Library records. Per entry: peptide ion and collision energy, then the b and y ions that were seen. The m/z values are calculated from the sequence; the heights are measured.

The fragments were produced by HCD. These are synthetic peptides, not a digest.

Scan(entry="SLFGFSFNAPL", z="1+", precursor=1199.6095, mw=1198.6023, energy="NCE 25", masses=np.array([229.155,300.192,405.213,552.282,639.314,786.382,971.462]), heights=np.array([1307,559,455,959,858,472,9999]), annotation=["y2","y3","b4","b5","b6","b7","b9"])

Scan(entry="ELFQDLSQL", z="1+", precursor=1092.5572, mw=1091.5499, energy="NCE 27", masses=np.array([243.134,260.160,347.193,390.202,460.277,518.261,575.304,633.288,703.362,746.372,833.404,850.430,961.463]), heights=np.array([1774,936,1232,1443,792,2035,1349,9154,2844,9999,5258,3503,3718]), annotation=["b2","y2","y3","b3","y4","b4","y5","b5","y6","b6","b7","y7","b8"])

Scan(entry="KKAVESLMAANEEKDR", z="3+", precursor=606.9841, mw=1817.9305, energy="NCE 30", masses=np.array([129.102,175.119,257.197,290.146,328.234,378.734,395.688,418.241,431.207,444.255,466.725,479.773,515.292,532.245,547.283,556.345,632.304,643.377,676.326,696.825,746.359,756.461,765.403,781.878,790.369,845.925,861.406,887.502,932.443,1063.484]), heights=np.array([9999,3227,695,501,439,556,1500,850,719,737,1688,730,568,1604,1722,543,1020,635,1605,1512,1680,1274,947,5620,2402,4055,2783,816,2676,1405]), annotation=["b2++","y1","b2","y2","b3","b7++","y6++","y3","y7++","b8++","y8++","b9++","b10++","y9++","y4","b5","y11++","b6","y5","y12++","y13++","b7","b14++","y14++","y6","y15++","y7","b8","y8","y9"])

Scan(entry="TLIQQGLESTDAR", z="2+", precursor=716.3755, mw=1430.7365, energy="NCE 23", masses=np.array([175.119,215.139,246.156,328.223,361.183,456.282,462.231,488.738,549.263,552.768,584.340,609.310,641.362,678.305,791.389,848.411,976.469,1104.528,1217.612,1257.632]), heights=np.array([1719,6694,2780,2612,1339,1911,1366,567,4289,3571,1755,6952,463,3237,1573,9999,7963,6103,2468,619]), annotation=["y1","b2","y2","b3","y3","b4","y4","y9++","y5","y10++","b5","y11++","b6","y6","y7","y8","y9","y10","y11","b12"])

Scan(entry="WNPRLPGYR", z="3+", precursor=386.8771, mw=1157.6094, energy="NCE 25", masses=np.array([175.119,246.632,277.645,301.130,303.174,334.187,338.182,382.714,395.204,429.751,486.772,492.257,492.756,554.283,605.341,667.367,761.442]), heights=np.array([239,247,19,270,7,33,36,6,237,9999,6147,751,68,28,204,24,4]), annotation=["y1","y4++","b4++","b2","y5++","b5++","y2","b6++","y3","y7++","y8++","y4","b8++","b4","y5","b5","y6"])

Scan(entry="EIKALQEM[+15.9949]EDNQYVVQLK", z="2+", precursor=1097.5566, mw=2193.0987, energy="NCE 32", masses=np.array([147.113,243.134,260.197,371.229,388.255,442.266,487.324,555.350,586.392,659.303,683.409,723.332,749.456,804.864,812.451,854.398,877.514,976.493,991.557,1024.504,1106.584,1203.556,1235.627,1382.662,1445.658,1511.705,1608.721,1639.763,1707.789,1752.847,1806.858,1823.884]), heights=np.array([2536,774,5649,6840,6757,7397,9999,3420,4013,747,1573,2126,2502,1503,1207,491,1330,1444,2829,599,1192,1148,1477,1771,577,2110,557,1210,760,854,730,572]), annotation=["y1","b2","y2","b3","y3","b4","y4","b5","y5","b11++","b6","b12++","y6","b13++","b7","b14++","y7","y16++","y8","b17++","y9","b10","y10","y11","b12","y12","b13","y13","b14","y14","b15","y15"])

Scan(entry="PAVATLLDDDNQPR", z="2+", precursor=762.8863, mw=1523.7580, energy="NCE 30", masses=np.array([169.097,175.119,268.166,272.172,339.203,400.230,440.250,514.273,553.334,629.300,629.307,666.419,744.327,781.445,859.354,972.438,1085.522,1186.570,1253.601,1257.607,1356.675,1427.713]), heights=np.array([9999,312,8627,1975,3894,391,2163,2866,1443,2156,2156,516,2951,274,6777,8651,4685,6108,111,5732,1913,792]), annotation=["b2","y1","b3","y2","b4","y3","b5","y4","b6","y5","y11++","b7","y6","b8","y7","y8","y9","y10","b12","y11","y12","y13"])

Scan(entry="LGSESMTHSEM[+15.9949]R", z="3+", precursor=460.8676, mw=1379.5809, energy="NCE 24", masses=np.array([171.113,175.119,258.145,322.154,338.148,387.187,388.671,422.187,451.197,454.192,465.703,497.708,530.224,538.229,562.229,605.745,634.256,675.288,776.336,843.367,907.376,930.399,994.408]), heights=np.array([1285,72,113,290,181,32,233,34,88,265,230,1606,100,582,704,4138,9999,471,393,71,91,59,104]), annotation=["b2","y1","b3","y2","y5++","b4","y6++","b8++","y3","y7++","b9++","y8++","b10++","y4","y9++","y10++","y11++","y5","y6","b8","y7","b9","y8"])

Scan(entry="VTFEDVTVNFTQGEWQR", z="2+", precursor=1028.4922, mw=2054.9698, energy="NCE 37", masses=np.array([175.119,201.123,303.178,489.257,592.261,618.299,675.321,803.379,904.427,1051.496,1165.538,1264.607,1365.655,1464.723,1579.750]), heights=np.array([4565,3376,2203,3310,2176,643,3859,1888,4677,3984,9999,4841,9525,2251,2546]), annotation=["y1","b2","y2","y3","b5","y4","y5","y6","y7","y8","y9","y10","y11","y12","y13"])

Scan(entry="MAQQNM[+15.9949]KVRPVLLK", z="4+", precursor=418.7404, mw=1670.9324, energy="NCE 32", masses=np.array([147.113,187.144,203.085,260.197,285.205,331.143,363.255,367.239,373.281,412.789,476.837,490.626,509.283,514.305,550.355,569.402,607.376,650.337,671.405,725.503,735.435,824.572,952.667]), heights=np.array([9999,108,1401,3252,188,398,626,292,848,1676,1512,481,442,1980,763,953,2820,654,2832,927,455,903,790]), annotation=["y1","y3++","b2","y2","y5++","b3","y6++","y9+++","y3","y7++","y8++","y12+++","b13+++","y13+++","y9++","y5","y10++","b11++","y11++","y6","y12++","y7","y8"])